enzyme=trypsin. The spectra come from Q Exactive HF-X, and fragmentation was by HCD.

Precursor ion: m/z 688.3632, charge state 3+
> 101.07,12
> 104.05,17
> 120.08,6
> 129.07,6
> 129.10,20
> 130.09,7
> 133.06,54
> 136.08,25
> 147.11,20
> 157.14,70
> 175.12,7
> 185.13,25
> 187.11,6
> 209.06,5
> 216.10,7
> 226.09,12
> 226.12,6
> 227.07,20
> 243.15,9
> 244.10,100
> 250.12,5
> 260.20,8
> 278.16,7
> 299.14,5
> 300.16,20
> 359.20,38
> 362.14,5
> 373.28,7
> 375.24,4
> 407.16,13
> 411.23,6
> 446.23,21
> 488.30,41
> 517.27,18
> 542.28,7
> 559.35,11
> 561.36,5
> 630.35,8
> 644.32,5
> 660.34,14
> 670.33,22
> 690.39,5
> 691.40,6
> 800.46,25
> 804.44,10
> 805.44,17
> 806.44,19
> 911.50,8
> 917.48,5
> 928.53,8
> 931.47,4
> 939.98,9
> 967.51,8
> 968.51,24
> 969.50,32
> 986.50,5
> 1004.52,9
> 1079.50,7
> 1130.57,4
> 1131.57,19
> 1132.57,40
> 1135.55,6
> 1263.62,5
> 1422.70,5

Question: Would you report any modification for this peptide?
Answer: None.

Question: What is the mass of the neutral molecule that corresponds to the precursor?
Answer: Subtract 1.00728 from the m/z and multiply the result by 3: 2062.068 Da.

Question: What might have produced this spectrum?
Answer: AIDVNKFESMQIGLASPDK
Reliability: secure
Runners-up: -

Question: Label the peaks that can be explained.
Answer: 101.07 = imm. Q, 104.05 = imm. M, 120.08 = imm. F, 129.10 = y1-H2O, 130.09 = y1-NH3, 147.11 = y1, 157.14 = a2, 185.13 = b2, 300.16 = b3, 359.20 = y3, 446.23 = y4, 517.27 = y5, 630.35 = y6, 800.46 = y8, 911.50 = y9-NH3, 917.48 = b8, 928.53 = y9, 931.47 = y17-NH3 2+, 939.98 = y17 2+, 986.50 = b9-H2O, 1004.52 = b9, 1135.55 = b10, 1263.62 = b11, 1422.70 = y13
Likely interfering peptide: DQYYNMGEILK/2 at m/z 687.33, with 244.10 = b2, 260.20 = y2, 373.28 = y3, 407.16 = b3, 559.35 = y5, 690.39 = y6, 804.44 = y7, 967.51 = y8, 1130.57 = y9